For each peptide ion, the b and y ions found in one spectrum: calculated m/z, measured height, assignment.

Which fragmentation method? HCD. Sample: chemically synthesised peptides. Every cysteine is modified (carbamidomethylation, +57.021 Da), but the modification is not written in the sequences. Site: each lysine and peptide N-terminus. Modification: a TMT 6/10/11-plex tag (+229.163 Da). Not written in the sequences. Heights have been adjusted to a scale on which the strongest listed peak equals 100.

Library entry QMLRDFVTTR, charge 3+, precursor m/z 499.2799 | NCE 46
120.081 54 imm(F)
175.119 73 y1
276.167 13 y2
358.229 100 b1
377.214 32 y3
379.731 9 b4++
437.244 74 b5++
476.283 20 y4
489.269 70 b2
504.285 6 y8++
510.779 15 b6++
560.313 5 b7++
569.805 4 y9++
602.353 23 b3
623.351 44 y5
738.378 27 y6
873.481 3 b5
1020.550 4 b6

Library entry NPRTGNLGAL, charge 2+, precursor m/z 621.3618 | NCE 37
132.102 37 y1
203.139 26 y2
260.160 8 y3
344.213 84 b1
373.245 4 y4
378.222 3 b5++
435.243 37 b6++
491.785 19 b7++
520.296 100 b8++
555.815 70 b9++
597.367 5 b3
755.436 2 b5
801.458 2 y8
869.479 10 b6
898.510 53 y9
982.563 4 b7
1039.585 10 b8
1110.622 5 b9

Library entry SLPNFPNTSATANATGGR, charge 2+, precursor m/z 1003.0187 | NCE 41
175.119 10 y1
232.140 2 y2
289.162 5 y3
317.202 100 b1
390.210 5 y4
430.286 42 b2
461.247 6 y5
527.339 2 b3
575.290 5 y6
641.382 20 b4
646.327 5 y7
747.374 5 y8
788.450 12 b5
818.411 5 y9
905.444 7 y10
1006.491 5 y11
1120.534 3 y12
1217.587 16 y13
1364.655 2 y14
1478.698 1 y15
1575.751 5 y16

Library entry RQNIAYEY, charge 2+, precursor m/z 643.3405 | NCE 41
182.081 39 y1
311.124 6 y2
371.232 63 b4++
386.271 21 b1
406.751 100 b5++
488.282 21 b6++
514.330 6 b2
552.804 11 b7++
628.373 39 b3
741.457 26 b4
812.494 36 b5
975.557 5 b6
1104.600 2 b7

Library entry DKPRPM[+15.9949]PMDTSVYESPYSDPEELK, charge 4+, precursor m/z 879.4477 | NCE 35
245.184 1 y2++
345.197 21 b1
376.276 71 y1
422.753 36 y5++
478.308 3 b4++
480.266 2 y6++
489.360 51 y2
514.944 7 b9+++
548.627 5 b10+++
577.637 10 b11+++
605.314 2 y8++
610.660 5 b12+++
618.402 47 y3
653.840 7 y9++
665.014 5 b13+++
697.356 3 y10++
702.455 3 b2
708.029 8 b14+++
737.039 2 b15+++
747.445 24 y4
771.912 15 b9++
822.436 3 b10++
844.498 100 y5
865.952 21 b11++
915.486 25 b12++
959.525 8 y6
997.018 10 b13++
1046.557 16 y7
1061.539 13 b14++
1105.055 9 b15++
1209.620 4 y8
1306.673 5 y9
1336.143 2 b19++

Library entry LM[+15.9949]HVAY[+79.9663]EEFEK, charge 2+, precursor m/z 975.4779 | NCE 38
343.254 66 b1
376.276 100 y1
490.290 23 b2
505.318 35 y2
627.349 22 b3
652.387 25 y3
726.417 21 b4
781.429 19 y4
797.454 5 b5
910.472 18 y5
1153.502 11 y6
1224.539 46 y7
1323.607 19 y8
1460.666 8 y9

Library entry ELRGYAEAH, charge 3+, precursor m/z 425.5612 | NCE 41
156.077 100 y1
227.114 13 y2
314.703 7 b3++
343.213 5 b4++
356.156 2 y3
359.213 20 b1
424.745 8 b5++
427.194 2 y4
460.264 13 b6++
472.297 7 b2
524.785 32 b7++
560.303 1 b8++
848.483 2 b5
919.520 2 b6
1048.562 2 b7

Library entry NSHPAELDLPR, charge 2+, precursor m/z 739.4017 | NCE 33
175.119 16 y1
272.172 16 y2
344.213 20 b1
368.701 3 b5++
385.256 100 y3
431.245 28 b2
433.222 7 b6++
489.764 2 b7++
500.283 4 y4
547.277 27 b8++
568.304 56 b3
603.819 5 b9++
613.367 11 y5
736.394 4 b5
813.446 3 y7
865.437 9 b6
910.499 49 y8
978.521 4 b7
1047.558 10 y9
1093.548 44 b8
1134.590 6 y10
1206.632 8 b9
1303.684 3 b10

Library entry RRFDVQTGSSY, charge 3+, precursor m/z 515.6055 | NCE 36
182.081 99 y1
269.113 35 y2
271.690 5 b2++
345.224 4 b3++
356.145 1 y3
386.271 3 b1
402.738 100 b4++
452.272 11 b5++
516.301 31 b6++
542.372 2 b2
566.825 13 b7++
595.336 59 b8++
638.852 31 b9++
682.368 9 b10++
804.468 3 b4

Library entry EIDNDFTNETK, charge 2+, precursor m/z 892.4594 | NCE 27
359.213 40 b1
376.276 34 y1
472.297 27 b2
477.323 37 y2
587.324 100 b3
606.366 11 y3
701.367 8 b4
720.409 18 y4
816.394 83 b5
821.457 21 y5
963.462 14 b6
968.525 64 y6
1064.510 8 b7
1083.552 9 y7
1178.553 7 b8
1197.595 59 y8
1307.595 14 b9
1312.622 19 y9
1408.643 8 b10
1425.706 13 y10

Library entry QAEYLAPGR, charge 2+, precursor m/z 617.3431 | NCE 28
175.119 52 y1
329.193 48 y3
358.229 63 b1
400.230 16 y4
429.266 22 b2
513.314 15 y5
558.308 61 b3
676.378 44 y6
721.372 40 b4
805.420 20 y7
834.456 39 b5
876.457 49 y8
905.493 100 b6
1059.567 16 b8

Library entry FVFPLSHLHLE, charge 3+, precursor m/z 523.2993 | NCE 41
148.060 7 y1
261.145 7 y2
324.677 2 y5++
377.239 59 b1
398.203 25 y3
476.307 100 b2
511.287 5 y4
529.305 5 b7++
623.375 84 b3
648.346 2 y5
720.428 1 b4
735.378 7 y6
833.512 6 b5
848.462 2 y7
920.544 11 b6
945.515 2 y8
1057.603 2 b7

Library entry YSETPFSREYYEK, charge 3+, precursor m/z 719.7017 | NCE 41
376.276 95 y1
393.234 46 b1
480.266 33 b2
505.318 53 y2
558.798 2 y6++
599.309 10 b8++
609.308 80 b3
663.830 4 b9++
668.382 43 y3
710.356 100 b4
724.375 15 y9++
745.362 7 b10++
774.898 12 y10++
807.409 26 b5
831.445 31 y4
882.936 10 y12++
891.415 4 b12++
954.477 16 b6
960.488 21 y5
1041.509 5 b7
1447.742 5 y9

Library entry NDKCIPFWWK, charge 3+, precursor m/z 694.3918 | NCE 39
344.213 6 b1
374.721 1 y3++
376.276 60 y1
408.753 8 b3++
459.240 30 b2
488.768 100 b4++
496.781 3 y5++
545.310 72 b5++
562.355 60 y2
593.836 15 b6++
667.371 35 b7++
748.434 38 y3
760.410 10 b8++
811.968 10 y8++
816.498 4 b3
869.481 3 y9++
895.503 12 y4
976.529 10 b4
992.556 52 y5
1089.613 7 b5
1105.640 3 y6
1333.734 2 b7